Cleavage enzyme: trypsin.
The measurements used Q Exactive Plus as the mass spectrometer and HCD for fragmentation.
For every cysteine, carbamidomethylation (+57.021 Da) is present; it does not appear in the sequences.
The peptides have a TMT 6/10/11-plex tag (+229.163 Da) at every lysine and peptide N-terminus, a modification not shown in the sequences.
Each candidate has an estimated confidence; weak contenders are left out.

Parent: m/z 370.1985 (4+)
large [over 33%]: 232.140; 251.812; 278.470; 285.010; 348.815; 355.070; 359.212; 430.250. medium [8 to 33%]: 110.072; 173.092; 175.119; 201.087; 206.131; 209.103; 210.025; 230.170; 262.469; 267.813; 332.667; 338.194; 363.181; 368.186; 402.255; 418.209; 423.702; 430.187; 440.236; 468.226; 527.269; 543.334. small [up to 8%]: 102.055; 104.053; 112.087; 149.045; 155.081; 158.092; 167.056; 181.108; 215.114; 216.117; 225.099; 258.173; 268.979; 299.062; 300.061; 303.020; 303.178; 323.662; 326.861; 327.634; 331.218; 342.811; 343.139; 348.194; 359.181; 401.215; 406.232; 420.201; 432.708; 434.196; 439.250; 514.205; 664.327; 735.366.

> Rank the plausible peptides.
1) EAIAEAHSHQR (confidence 0.99)

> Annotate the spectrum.
175.119 -> y1, 303.178 -> y2, 440.236 -> y3, 527.269 -> y4, 664.327 -> y5, 332.667 -> y5^2, 735.366 -> y6, 368.186 -> y6^2, 432.708 -> y7^2, 468.226 -> y8^2, 359.212 -> b1, 430.250 -> b2, 543.334 -> b3, 158.092 -> y1-NH3, 323.662 -> y5-H2O^2, 359.181 -> y6-H2O^2, 423.702 -> y7-H2O^2, 331.218 -> a1, 402.255 -> a2, 102.055 -> Imm-E, 110.072 -> Imm-H, 112.087 -> Imm-R-NH3, 230.170 -> whole tag

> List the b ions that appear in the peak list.
b1, b2 and b3.

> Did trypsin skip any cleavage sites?
There are none.

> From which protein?
Uncharacterized protein (E8L03_19445, A0ABX6NJX2), residues 244 to 254.